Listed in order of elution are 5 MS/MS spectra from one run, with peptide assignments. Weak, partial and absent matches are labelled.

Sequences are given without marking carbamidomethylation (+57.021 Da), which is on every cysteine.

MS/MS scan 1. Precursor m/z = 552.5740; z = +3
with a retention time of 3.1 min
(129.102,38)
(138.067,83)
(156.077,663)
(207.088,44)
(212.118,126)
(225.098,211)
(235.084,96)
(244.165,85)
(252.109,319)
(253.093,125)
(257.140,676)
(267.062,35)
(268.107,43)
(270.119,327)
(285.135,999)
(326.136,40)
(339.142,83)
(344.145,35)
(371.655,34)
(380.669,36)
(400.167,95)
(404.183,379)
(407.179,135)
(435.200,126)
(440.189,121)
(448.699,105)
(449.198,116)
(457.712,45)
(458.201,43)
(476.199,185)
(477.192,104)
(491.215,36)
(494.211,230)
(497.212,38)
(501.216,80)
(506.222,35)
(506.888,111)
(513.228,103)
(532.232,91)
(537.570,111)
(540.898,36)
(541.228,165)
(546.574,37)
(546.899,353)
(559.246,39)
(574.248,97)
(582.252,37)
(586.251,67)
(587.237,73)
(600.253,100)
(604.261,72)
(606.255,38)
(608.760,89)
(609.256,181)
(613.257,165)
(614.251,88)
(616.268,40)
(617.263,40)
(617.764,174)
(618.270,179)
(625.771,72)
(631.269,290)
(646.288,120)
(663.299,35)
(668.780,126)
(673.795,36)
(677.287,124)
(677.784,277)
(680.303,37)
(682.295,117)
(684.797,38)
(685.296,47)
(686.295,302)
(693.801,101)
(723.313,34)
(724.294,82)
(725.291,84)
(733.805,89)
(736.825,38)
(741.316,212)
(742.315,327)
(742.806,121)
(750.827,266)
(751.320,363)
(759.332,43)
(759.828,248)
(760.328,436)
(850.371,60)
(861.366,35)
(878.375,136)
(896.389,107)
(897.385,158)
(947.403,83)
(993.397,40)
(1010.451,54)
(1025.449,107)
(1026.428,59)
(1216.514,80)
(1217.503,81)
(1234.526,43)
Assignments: {"138.067": "y1-H2O", "156.077": "y1", "207.088": "int HS-H2O", "225.098": "int HS", "252.109": "y2-H2O", "253.093": "y2-NH3", "257.140": "a2", "270.119": "y2", "285.135": "b2", "339.142": "int SHN", "380.669": "b6++", "404.183": "b3-H2O", "407.179": "y3", "440.189": "b7-H2O++", "448.699": "y7++", "449.198": "b7++", "476.199": "y4-H2O", "491.215": "b4-H2O", "494.211": "y4", "497.212": "y8-NH3++", "506.888": "y12+++", "513.228": "b8++", "546.574": "precursor-H2O+++", "546.899": "precursor-NH3+++", "574.248": "y9++", "608.760": "y10-H2O++", "609.256": "y10-NH3++", "613.257": "y5-H2O", "614.251": "y5-NH3", "616.268": "b10-H2O++", "617.764": "y10++", "618.270": "y10++ M+1", "631.269": "y5", "646.288": "b5", "677.287": "y11-H2O++", "677.784": "y11-NH3++", "684.797": "b11-H2O++", "685.296": "b11-NH3++", "686.295": "y11++", "693.801": "b11++", "741.316": "y6-H2O", "742.315": "b6-H2O", "750.827": "b12++", "751.320": "y12-NH3++", "759.332": "y6", "759.828": "y12++", "760.328": "b6", "878.375": "y7-H2O", "896.389": "y7", "897.385": "b7", "993.397": "y8-NH3", "1025.449": "b8", "1216.514": "y10-H2O", "1217.503": "y10-NH3", "1234.526": "y10"}
Proposed peptide: HFHSHNHQHSHNH
Chance of being right: 99%
Modifications: none; Molecular formula: C70H90N30O19; Protein's organism: Homo sapiens

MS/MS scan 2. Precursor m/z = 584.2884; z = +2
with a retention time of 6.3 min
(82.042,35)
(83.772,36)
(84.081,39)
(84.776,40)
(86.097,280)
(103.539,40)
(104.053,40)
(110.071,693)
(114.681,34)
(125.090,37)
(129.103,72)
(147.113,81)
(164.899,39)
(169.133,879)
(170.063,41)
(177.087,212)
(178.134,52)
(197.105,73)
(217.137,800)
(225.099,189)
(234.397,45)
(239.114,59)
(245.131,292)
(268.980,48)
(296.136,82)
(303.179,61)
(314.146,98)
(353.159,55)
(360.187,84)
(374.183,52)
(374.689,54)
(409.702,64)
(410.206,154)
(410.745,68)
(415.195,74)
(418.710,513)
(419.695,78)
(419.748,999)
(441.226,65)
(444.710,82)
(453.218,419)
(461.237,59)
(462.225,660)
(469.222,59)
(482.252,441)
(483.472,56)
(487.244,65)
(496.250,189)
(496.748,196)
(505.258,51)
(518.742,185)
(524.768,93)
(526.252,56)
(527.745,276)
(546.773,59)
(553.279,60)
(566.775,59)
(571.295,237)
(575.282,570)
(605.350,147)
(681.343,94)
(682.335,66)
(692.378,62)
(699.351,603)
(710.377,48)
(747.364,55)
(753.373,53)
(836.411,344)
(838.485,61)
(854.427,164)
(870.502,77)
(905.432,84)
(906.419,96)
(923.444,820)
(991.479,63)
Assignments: {"86.097": "imm L/I", "104.053": "imm M", "110.071": "imm H", "177.087": "y2", "197.105": "int SH-CO", "217.137": "a2", "225.099": "int SH", "239.114": "int TH", "245.131": "b2", "296.136": "y3-H2O", "314.146": "y3", "353.159": "int SHQ", "409.702": "y7-H2O++", "415.195": "y4", "418.710": "y7++", "441.226": "a4", "453.218": "y8-H2O++", "462.225": "y8++", "469.222": "b4", "487.244": "b8-H2O++", "496.250": "b8++", "496.748": "b8++ M+1", "518.742": "y9-H2O++", "527.745": "y9++", "546.773": "b9++", "553.279": "y5-H2O", "571.295": "y5", "575.282": "precursor-H2O++", "681.343": "y6-H2O", "699.351": "y6", "836.411": "y7", "854.427": "b7", "905.432": "y8-H2O", "906.419": "y8-NH3", "923.444": "y8", "991.479": "b8"}
Proposed peptide: LMSHQRTHTG
Chance of being right: 99%
Modifications: none; Molecular formula: C47H78N18O15S; Protein's organism: Homo sapiens

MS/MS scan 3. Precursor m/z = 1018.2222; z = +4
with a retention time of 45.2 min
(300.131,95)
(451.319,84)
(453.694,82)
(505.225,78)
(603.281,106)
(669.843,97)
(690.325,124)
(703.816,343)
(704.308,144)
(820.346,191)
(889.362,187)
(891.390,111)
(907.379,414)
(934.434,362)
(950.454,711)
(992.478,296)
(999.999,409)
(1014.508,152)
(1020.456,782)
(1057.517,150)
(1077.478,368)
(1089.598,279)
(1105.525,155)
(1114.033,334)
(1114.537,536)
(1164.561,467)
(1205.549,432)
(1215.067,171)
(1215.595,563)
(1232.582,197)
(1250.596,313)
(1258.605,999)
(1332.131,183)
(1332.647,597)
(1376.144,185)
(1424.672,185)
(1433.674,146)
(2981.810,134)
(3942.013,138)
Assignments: {"300.131": "int GQN", "603.281": "b11++", "703.816": "b13++", "820.346": "b7", "889.362": "b8-H2O", "907.379": "b8", "950.454": "y16++", "999.999": "y17++", "1020.456": "b9", "1077.478": "b10", "1105.525": "y19-NH3++", "1114.033": "y19++", "1114.537": "y19++ M+1", "1164.561": "y20++", "1205.549": "b11", "1215.067": "y21++", "1258.605": "y22++", "1332.131": "y23++"}
Proposed peptide: KFDEGENSLGQNSFSTTNNVCNQNQEIASRHSSLKQ isolated at M+1
Chance of being right: 60%
Close rivals: KFDEGENSLGQNSFSTTNN[Deamidated]VCNQNQEIASRHSSLKQ (prob. 20%); none of these (prob. 20%)
Protein's organism: Homo sapiens

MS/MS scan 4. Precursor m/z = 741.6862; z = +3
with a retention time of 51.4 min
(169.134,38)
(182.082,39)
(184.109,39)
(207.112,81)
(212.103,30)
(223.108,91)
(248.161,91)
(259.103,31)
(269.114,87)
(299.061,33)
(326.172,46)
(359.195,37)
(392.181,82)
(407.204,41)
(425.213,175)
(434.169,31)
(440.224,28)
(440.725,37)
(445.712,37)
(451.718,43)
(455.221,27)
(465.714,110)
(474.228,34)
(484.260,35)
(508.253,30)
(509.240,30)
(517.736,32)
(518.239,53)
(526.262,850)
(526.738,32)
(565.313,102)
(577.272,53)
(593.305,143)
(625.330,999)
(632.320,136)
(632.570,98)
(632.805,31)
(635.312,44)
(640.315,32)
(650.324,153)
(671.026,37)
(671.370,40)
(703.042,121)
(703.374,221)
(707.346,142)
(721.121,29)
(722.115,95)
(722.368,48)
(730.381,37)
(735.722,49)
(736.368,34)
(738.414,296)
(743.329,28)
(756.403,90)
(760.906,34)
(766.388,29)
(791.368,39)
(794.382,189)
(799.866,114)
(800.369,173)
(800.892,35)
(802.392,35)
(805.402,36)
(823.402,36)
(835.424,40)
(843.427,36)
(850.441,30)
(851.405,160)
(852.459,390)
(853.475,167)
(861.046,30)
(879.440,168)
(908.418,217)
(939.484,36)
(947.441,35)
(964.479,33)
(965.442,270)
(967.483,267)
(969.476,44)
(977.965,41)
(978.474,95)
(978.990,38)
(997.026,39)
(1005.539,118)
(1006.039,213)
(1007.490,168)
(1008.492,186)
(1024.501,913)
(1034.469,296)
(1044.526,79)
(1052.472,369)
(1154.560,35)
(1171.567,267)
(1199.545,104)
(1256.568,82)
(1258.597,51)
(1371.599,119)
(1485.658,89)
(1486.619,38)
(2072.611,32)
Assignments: {"182.082": "y1", "223.108": "a2", "259.103": "int GGSG", "269.114": "y2", "407.204": "b3", "425.213": "y3", "434.169": "int FGDN", "445.712": "b10-H2O++", "474.228": "b11-H2O++", "508.253": "y4-H2O", "509.240": "y4-NH3", "517.736": "b12-H2O++", "526.262": "y4", "526.738": "b12++", "565.313": "a5", "593.305": "b5", "625.330": "y5", "632.320": "b6-H2O", "650.324": "b6", "707.346": "b7", "738.414": "y6", "743.329": "b16++", "766.388": "a8", "794.382": "b8", "799.866": "b17++", "800.369": "b17++ M+1", "823.402": "a9", "835.424": "y7-NH3", "851.405": "b9", "852.459": "y7", "908.418": "b10", "947.441": "b11-H2O", "965.442": "b11", "967.483": "y8", "977.965": "b20++", "978.474": "y20-NH3++", "1007.490": "y9-NH3", "1008.492": "y9-NH3 M+1", "1024.501": "y9", "1034.469": "b12-H2O", "1052.472": "b12", "1154.560": "y10-NH3", "1171.567": "y10", "1199.545": "b13", "1256.568": "b14", "1258.597": "y11", "1371.599": "b15", "1485.658": "b16"}
Proposed peptide: SYRSVGGSGGGSFGDNLVTRSY
Chance of being right: 99%
Modifications: none; Molecular formula: C94H143N29O34; Protein's organism: Homo sapiens

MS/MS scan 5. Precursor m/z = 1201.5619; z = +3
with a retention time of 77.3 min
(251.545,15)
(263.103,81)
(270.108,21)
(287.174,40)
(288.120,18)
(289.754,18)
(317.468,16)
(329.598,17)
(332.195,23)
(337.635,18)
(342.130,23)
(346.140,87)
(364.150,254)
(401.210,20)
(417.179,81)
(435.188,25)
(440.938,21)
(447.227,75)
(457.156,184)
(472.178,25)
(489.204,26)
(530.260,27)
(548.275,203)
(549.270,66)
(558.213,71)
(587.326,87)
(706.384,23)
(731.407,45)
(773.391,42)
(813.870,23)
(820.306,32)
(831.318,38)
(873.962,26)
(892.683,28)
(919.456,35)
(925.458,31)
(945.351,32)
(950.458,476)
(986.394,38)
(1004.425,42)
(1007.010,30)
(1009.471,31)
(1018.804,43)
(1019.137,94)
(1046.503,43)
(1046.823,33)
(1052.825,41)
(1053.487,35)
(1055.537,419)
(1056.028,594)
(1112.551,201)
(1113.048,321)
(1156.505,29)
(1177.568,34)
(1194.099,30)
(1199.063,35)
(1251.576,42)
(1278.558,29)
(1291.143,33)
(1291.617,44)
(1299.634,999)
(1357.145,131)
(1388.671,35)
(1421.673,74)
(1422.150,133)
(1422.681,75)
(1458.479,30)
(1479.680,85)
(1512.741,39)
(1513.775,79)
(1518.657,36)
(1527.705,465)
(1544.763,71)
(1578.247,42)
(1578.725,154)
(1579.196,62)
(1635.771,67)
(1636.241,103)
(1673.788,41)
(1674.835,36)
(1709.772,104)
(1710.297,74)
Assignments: {"263.103": "int FD", "332.195": "b3", "342.130": "int PDE", "346.140": "int FDT-H2O", "364.150": "int FDT", "447.227": "b4", "457.156": "int PDED", "530.260": "b5-H2O", "548.275": "b5", "587.326": "y6", "773.391": "y8", "950.458": "y18++", "986.394": "b9-H2O", "1004.425": "b9", "1007.010": "y19++", "1046.503": "y20-H2O++", "1055.537": "y20++", "1112.551": "y21++", "1113.048": "y21++ M+1", "1177.568": "y11", "1194.099": "y22++", "1291.617": "y13", "1299.634": "y24++", "1357.145": "y25++", "1388.671": "y14", "1421.673": "y26++", "1527.705": "y28++", "1544.763": "y15", "1578.247": "y29++", "1635.771": "y30++", "1673.788": "y16"}
Proposed peptide: AIFDTPDEDPNYNPLPEERPGGFAWGEGQRLGG isolated at M+1
Chance of being right: 90%
Modifications: none; Molecular formula: C160H229N43O53; Protein's organism: Homo sapiens

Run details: Material from Homo sapiens was analysed. Sample conditions: strain: U2OS; treatment: hydroxyurea; time: 24 h; extract: His10-SUMO-2 conjugate purification (denaturing). The peptide ions were fragmented by HCD.